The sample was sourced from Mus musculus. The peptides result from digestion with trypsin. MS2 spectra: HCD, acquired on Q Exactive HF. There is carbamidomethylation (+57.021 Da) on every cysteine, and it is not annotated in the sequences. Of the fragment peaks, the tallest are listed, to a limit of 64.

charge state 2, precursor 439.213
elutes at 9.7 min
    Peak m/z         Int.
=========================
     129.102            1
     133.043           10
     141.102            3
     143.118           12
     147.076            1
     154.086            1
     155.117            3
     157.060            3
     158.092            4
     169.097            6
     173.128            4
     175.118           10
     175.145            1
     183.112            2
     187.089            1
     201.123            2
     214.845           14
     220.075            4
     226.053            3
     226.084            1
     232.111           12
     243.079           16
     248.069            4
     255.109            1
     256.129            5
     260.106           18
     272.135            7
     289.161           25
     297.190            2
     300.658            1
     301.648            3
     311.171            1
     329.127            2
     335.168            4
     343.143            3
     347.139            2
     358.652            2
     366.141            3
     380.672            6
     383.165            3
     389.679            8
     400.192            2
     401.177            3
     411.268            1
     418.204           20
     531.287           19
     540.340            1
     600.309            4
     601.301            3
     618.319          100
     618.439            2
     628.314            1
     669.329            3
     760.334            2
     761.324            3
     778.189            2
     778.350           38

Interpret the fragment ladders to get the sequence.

The precursor has m/z 439.213 and charge 2+, which gives a neutral mass of 876.411 Da.

Here is the y series, read from the C-terminus and starting from water plus a proton (19.018):
y1 175.118: +156.100 = R
y2 289.161: +114.043 = N
y3 418.204: +129.043 = E
y4 531.287: +113.083 = L/I
y5 618.319: +87.032 = S
y6 778.350: +160.031 = C(+57.02)
The gap from the last y ion to the whole peptide (MH+) is 99.07, which corresponds to V

b ladder, read from the N-terminal end, beginning with a proton (1.007):
b2 260.106: +259.099 = a gap that may be C(+57.02) + V, or M + Q (this step gives no order)
b3 347.139: +87.033 = S

The matching peptide is VCSIENR; 876.412 Da is its calculated mass. Note that the steps do not separate L from I.

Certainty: 99%
Peak assignments: y5 at 618.319 | y6 at 778.350 | y2 at 289.161 | y3 at 418.204 | y4 at 531.287 | b2 at 260.106 | a2 at 232.111 | y1 at 175.118 | immonium C(cam) at 133.043 | y6 2+ at 389.679 | y2-NH3 at 272.135 | y6-H2O 2+ at 380.672 | CS internal at 248.069 | CS-CO internal at 220.075 | SI-CO internal at 173.128 | y5-H2O at 600.309 | y1-NH3 at 158.092 | y3-NH3 at 401.177 | y6-NH3 at 761.324 | b3-H2O at 329.127 | b3 at 347.139 | y3-H2O at 400.192 | y6-H2O at 760.334 | SI internal at 201.123 | SI-H2O internal at 183.112 | y5-H2O 2+ at 300.658